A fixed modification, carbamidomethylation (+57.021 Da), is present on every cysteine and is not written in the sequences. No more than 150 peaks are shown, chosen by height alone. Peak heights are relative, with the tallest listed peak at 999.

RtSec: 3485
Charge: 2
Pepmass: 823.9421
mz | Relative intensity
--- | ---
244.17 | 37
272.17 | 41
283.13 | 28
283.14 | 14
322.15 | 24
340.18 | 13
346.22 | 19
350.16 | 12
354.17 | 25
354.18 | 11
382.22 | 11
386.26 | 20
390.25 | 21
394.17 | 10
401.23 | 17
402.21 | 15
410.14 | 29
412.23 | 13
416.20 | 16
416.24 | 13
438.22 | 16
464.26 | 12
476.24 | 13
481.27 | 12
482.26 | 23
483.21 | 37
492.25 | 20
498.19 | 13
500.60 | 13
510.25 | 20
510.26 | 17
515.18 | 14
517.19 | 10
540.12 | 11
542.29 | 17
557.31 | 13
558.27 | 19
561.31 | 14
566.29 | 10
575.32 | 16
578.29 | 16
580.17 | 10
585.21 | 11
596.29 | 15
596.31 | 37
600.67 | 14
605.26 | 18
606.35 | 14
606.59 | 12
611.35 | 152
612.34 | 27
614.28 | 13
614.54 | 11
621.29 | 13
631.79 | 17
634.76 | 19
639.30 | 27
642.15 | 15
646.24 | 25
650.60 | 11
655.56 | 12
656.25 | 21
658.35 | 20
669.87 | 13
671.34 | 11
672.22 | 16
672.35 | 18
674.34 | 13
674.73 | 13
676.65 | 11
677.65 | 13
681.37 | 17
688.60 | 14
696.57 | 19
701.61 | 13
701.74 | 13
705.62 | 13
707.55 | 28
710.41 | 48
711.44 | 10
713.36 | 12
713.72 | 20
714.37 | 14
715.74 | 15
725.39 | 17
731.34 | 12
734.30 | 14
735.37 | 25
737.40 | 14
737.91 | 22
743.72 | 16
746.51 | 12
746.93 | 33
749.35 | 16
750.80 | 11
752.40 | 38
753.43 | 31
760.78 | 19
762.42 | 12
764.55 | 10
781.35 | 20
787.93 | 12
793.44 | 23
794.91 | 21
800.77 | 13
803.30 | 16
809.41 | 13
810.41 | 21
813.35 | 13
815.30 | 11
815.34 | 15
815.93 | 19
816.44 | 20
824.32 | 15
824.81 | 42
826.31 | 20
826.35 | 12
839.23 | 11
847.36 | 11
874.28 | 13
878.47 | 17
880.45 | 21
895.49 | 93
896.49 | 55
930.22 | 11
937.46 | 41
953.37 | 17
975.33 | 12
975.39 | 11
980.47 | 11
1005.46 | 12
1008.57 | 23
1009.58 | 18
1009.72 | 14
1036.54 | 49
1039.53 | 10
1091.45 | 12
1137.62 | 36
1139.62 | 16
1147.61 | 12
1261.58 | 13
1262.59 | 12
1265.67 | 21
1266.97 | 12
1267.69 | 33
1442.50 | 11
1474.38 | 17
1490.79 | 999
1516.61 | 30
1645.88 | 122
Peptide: GVPQGAELGQVPLEPR
Reliability: 99%
Other contenders: nothing close
Precursor mass error: -5.5 ppm
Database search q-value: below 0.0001
Protein match: von Willebrand factor A domain-containing protein 7 (VWA7, Q0V8J4)
Order taken from the database: G1-V2, P3-Q4, G5-A6, P12-E14, P15-R16
Matched peaks: 272.17 y(2), 340.18 int(PLE), 354.18 int(PQGA), 483.21 int(PQGAE), 492.25 b(6)-H2O, 510.26 b(6), 596.31 y(11)-NH3 2+, 611.35 y(5), 621.29 b(7)-H2O, 639.30 b(7), 710.41 y(6), 735.37 b(8)-NH3, 737.40 y(14)-NH3 2+, 752.40 b(8), 809.41 b(9), 878.47 y(8)-NH3, 895.49 y(8), 896.49 y(8) M+1, 937.46 b(10), 1008.57 y(9), 1009.58 y(9) M+1, 1036.54 b(11), 1137.62 y(10), 1265.67 y(12), 1490.79 y(14)

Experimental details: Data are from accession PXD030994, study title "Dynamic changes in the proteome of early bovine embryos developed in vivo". The specimen is from Bos taurus. Protein cleavage by trypsin. Spectrometer: timsTOF Pro.